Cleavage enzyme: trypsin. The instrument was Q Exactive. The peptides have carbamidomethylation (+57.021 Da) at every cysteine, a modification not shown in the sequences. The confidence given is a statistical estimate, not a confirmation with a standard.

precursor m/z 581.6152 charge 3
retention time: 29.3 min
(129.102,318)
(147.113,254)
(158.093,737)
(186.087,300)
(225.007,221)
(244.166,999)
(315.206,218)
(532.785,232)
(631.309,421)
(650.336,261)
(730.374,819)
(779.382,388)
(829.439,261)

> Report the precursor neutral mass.
From (m/z − 1.00728) × 3 we get 1741.824 Da.

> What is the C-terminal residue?
Residue: lysine (K).

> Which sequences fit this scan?
1) NAEENNNKVVNSDAPK: almost certain

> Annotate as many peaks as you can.
129.102 y1-H2O | 147.113 y1 | 158.093 a2 | 186.087 b2 | 244.166 y2 | 315.206 y3 | 631.309 y6 | 650.336 y12²⁺ | 730.374 y7 | 779.382 y14²⁺ | 829.439 y8

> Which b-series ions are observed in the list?
b2.

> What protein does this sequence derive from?
Proton pump-interactor 1 (PPI1, O23144), residues 49 to 64 (other genes whose proteins hold it: 4).

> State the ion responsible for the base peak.
The m/z 244.166 peak is y2, meaning the last 2 residues (PK), charge 1+.

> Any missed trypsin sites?
No cut occurred after K8, so the count is 1.